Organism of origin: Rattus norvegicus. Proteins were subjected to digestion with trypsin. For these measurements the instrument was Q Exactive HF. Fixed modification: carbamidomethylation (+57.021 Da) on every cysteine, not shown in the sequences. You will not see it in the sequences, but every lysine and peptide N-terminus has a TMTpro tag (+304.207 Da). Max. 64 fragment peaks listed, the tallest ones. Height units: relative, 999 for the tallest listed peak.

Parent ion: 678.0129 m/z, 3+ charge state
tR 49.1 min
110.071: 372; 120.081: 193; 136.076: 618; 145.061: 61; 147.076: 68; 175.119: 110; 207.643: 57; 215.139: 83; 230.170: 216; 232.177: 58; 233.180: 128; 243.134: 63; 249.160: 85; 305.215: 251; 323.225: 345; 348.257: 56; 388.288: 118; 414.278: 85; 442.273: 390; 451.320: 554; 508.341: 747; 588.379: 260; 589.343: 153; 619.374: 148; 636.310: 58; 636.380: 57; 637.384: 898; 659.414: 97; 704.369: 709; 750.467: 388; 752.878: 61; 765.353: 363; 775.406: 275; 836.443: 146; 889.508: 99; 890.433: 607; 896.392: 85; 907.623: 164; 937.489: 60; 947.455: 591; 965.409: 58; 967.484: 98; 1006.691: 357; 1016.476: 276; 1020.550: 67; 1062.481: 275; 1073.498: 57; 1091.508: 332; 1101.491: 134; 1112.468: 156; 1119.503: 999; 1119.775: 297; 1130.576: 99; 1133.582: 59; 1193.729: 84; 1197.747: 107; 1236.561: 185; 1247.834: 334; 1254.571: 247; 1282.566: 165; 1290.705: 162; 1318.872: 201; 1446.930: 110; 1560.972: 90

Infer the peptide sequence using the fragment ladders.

A precursor at m/z 678.0129 with charge 3+ means a neutral mass of 2031.017 Da.

The y series goes from the C-terminus, and its starting value is water plus a proton (19.018):
y1 451.320: +432.302 = K(+304.21)
y2 508.341: +57.021 = G
y3 637.384: +129.043 = E
y4 750.467: +113.083 = L/I
Remainder from the last y ion to MH+: 1281.56 = an unresolved gap

b ladder as read from the N-terminus, with a proton (1.007) as the base:
b1 442.273: +441.266 = H with the terminal +304.21
b2 589.343: +147.070 = F
b3 704.369: +115.026 = D
b4 775.406: +71.037 = A
b5 890.433: +115.027 = D
b6 947.455: +57.022 = G
b7 1062.481: +115.026 = maybe D
b8 1119.503: +57.022 = G
b9 1282.566: +163.063 = Y

These singly charged ions give only part of the sequence: HFDADG{115.026}GYLEGK. Each L may be isoleucine.

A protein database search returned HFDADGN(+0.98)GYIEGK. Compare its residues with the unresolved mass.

115.026 Da is N(+0.98), whose residues add up to 115.027.
Peptide mass: 2031.019 Da (calculated).

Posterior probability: 0.98
Fragment annotation: 1119.50 b8; 637.38 y3; 508.34 y2; 704.37 b3; 136.08 imm. Y; 890.43 b5; 947.46 b6; 451.32 y1; 442.27 b1; 750.47 y4; 110.07 imm. H; 1091.51 a8; 775.41 b4; 1062.48 b7; 305.22 tag ion; 1254.57 a9; 120.08 imm. F; 1282.57 b9; 589.34 b2; 619.37 y3-H2O; 1101.49 b8-H2O; 414.28 a1; 215.14 internal-IE-CO; 243.13 internal-IE